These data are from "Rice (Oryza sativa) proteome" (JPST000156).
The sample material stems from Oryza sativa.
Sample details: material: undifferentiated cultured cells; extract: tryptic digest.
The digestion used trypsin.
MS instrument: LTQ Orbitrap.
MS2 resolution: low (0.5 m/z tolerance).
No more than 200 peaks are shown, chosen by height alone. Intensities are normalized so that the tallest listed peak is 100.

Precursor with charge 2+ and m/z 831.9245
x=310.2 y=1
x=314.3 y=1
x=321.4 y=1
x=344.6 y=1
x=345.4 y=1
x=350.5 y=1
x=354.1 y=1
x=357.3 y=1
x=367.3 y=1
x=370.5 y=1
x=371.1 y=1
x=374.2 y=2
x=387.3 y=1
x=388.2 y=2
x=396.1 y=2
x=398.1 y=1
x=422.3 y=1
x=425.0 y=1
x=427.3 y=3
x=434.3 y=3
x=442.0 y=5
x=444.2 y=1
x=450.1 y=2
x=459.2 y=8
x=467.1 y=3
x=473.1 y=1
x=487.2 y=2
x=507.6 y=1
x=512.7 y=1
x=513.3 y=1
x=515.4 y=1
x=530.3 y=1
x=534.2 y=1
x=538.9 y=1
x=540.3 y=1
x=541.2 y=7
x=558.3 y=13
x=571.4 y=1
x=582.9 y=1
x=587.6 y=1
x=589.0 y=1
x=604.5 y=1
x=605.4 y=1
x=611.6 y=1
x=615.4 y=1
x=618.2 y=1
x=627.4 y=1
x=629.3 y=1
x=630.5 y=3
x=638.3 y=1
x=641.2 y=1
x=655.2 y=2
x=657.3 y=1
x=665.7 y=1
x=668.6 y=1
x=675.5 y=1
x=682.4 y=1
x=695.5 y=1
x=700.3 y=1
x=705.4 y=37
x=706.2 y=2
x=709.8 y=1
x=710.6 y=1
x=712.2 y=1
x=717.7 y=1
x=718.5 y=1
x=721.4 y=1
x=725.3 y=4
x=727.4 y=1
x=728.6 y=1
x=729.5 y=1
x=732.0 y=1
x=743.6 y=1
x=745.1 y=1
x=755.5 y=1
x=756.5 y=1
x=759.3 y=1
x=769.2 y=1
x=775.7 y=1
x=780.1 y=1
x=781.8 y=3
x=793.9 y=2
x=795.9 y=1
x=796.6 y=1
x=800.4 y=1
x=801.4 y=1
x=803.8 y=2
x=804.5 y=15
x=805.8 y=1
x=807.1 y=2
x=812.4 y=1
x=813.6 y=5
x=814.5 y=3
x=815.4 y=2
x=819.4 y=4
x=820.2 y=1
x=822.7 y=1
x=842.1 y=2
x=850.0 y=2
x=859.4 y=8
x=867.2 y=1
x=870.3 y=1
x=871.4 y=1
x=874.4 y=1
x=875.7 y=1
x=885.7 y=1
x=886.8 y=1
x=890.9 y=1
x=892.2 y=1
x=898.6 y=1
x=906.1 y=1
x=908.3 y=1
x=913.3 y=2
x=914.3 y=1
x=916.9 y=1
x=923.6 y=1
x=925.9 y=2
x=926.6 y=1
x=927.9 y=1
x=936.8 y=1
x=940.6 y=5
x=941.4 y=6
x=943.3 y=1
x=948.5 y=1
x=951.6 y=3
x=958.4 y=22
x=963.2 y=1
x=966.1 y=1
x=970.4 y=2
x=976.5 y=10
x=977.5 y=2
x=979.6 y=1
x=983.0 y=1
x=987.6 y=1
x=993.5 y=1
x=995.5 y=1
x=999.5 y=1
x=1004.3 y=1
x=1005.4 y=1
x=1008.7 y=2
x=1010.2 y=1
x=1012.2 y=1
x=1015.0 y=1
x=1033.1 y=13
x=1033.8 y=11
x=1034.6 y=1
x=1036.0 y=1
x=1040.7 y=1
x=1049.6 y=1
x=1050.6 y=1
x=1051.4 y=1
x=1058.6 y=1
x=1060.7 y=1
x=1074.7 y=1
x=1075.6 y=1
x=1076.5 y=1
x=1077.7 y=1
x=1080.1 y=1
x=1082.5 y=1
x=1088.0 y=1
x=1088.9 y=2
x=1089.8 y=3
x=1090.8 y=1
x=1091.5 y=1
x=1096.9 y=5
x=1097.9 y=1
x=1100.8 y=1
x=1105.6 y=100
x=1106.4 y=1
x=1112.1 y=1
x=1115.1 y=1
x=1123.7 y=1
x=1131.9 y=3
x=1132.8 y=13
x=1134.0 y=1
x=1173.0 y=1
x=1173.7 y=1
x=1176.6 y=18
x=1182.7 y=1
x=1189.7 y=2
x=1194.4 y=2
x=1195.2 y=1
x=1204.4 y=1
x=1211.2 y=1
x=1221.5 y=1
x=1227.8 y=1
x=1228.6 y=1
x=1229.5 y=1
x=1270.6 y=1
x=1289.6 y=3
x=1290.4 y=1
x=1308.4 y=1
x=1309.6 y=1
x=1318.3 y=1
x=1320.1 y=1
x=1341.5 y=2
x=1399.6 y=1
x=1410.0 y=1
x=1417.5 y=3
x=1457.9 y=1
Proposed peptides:
1. VNC[+57.0215]IAPGFVPTNFAR, probability 0.99
Mods: carbamidomethylation on C3; Theoretical neutral mass: 1661.8348 Da; Mass error: -0.2 ppm; Share of listed intensity explained: 48%; Bonds covered: 7 of 14; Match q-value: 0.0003; From protein: Os09g0133200 protein (Os09g0133200, Q6K447); Location: 182-196; Observed mass: 1661.834 Da
Explained peaks: 459.2 (a4); 541.2 (b5-NH3); 558.3 (b5); 705.4 (y6); 725.3 (y13++); 804.5 (y7); 859.4 (b8); 940.6 (b9-H2O); 941.4 (b9-NH3); 951.6 (y8); 958.4 (b9); 1105.6 (y10); 1106.4 (y10 M+1); 1176.6 (y11); 1289.6 (y12); 1290.4 (y12 M+1)